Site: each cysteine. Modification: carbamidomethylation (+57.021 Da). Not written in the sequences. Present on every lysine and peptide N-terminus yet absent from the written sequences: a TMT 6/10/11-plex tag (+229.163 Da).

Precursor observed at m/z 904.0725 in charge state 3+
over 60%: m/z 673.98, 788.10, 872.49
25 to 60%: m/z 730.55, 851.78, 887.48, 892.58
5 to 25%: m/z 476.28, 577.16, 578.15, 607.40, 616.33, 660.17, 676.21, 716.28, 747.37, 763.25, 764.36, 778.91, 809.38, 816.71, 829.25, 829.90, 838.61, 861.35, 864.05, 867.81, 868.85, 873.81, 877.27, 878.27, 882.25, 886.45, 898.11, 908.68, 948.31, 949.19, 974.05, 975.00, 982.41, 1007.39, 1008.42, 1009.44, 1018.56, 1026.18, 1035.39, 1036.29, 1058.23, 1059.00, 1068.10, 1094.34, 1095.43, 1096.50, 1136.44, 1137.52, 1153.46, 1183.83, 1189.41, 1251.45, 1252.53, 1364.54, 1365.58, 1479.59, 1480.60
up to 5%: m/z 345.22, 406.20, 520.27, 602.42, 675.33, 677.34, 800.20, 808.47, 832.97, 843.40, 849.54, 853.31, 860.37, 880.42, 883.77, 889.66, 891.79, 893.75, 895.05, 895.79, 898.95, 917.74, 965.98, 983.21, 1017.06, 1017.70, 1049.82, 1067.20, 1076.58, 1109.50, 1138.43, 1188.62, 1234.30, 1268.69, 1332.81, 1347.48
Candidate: DWESPYSHDLDTSANSVGNACR (0.99)
Chemical formula: C110[13C]4H169N32[15N]O42S
Calculated monoisotopic mass: 2709.1928 Da
Mass error: +1.1 ppm
Intensity explained: 52%
Backbone bonds with an ion: 18 of 21
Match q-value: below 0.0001
Observed mass: 2709.196 Da
Labelled peaks: 788.10 = b11++; 673.98 = b9++; 730.55 = b10++; 577.16 = y5; 1136.44 = y11; 877.27 = y8; 882.25 = b13++; 838.61 = b12++; 1137.52 = y11 iso1; 1251.45 = y12; 1035.39 = y10; 1009.44 = b16-NH3++ or b16-H2O++; 763.25 = y7; 747.37 = b4; 948.31 = y9; 1153.46 = b19++; 1026.18 = y19++; 898.11 = precursor-H2O+++; 1364.54 = y13; 829.25 = b12-H2O++; 1007.39 = b6; 660.17 = b3; 1252.53 = y12 iso1; 1094.34 = b7; 878.27 = y8 iso1; 676.21 = y6; 1365.58 = y13 iso1; 1008.42 = b6 iso1; 1095.43 = b7 iso1; 1036.29 = y10 iso1; 1479.59 = y14; 578.15 = y5 iso1; 764.36 = y7 iso1; 982.41 = y18++; 949.19 = y9 iso1; 1480.60 = y14 iso1; 1188.62 = b20++; 406.20 = y3; 1347.48 = y13-NH3; 520.27 = y4; 345.22 = b1; 677.34 = y6 iso1

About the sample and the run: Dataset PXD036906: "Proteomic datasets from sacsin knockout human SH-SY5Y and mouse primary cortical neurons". The sample is from Mus musculus. Proteins were subjected to digestion with trypsin. Fragment ions were generated by CID. Fragment masses are of low resolution, good to about 0.5 m/z.